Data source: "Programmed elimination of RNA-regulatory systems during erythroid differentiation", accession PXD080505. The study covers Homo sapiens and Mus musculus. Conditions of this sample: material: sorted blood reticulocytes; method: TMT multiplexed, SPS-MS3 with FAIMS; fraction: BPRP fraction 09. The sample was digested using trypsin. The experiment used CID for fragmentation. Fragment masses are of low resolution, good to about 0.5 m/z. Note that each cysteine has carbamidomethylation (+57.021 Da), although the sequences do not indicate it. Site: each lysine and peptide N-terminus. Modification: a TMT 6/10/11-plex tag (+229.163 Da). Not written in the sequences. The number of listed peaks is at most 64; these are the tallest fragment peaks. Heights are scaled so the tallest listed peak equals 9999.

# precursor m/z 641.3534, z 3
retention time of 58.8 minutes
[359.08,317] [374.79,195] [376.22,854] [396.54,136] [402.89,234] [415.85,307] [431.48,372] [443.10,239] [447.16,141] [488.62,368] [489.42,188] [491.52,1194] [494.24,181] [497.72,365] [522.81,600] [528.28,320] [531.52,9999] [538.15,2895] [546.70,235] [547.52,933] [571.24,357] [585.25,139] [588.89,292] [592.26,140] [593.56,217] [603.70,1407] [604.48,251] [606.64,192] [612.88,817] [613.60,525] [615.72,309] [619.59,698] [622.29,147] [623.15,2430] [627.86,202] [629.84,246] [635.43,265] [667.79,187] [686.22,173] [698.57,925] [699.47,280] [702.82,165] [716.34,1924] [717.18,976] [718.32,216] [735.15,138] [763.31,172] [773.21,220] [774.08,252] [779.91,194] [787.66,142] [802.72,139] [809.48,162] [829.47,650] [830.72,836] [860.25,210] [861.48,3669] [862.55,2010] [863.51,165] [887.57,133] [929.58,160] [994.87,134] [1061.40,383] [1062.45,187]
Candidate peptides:
#1 ELLLYPCGQQDK | very strong
Explained intensity: 55%
Bond coverage: 5 of 11
Protein: SH2 domain-containing protein 4A (Sh2d4a, Q9D7V1)
Species: Mus musculus
Observed mass: 1921.038 Da
Interpreted peaks: 359.08: b1; 376.22: y1; 491.52: y2; 531.52: y7++; 603.70: y8-H2O++; 612.88: y8++; 698.57: b4; 699.47: b4 isotope; 716.34: b10++; 861.48: b5; 862.55: b5 isotope; 1061.40: y7; 1062.45: y7 isotope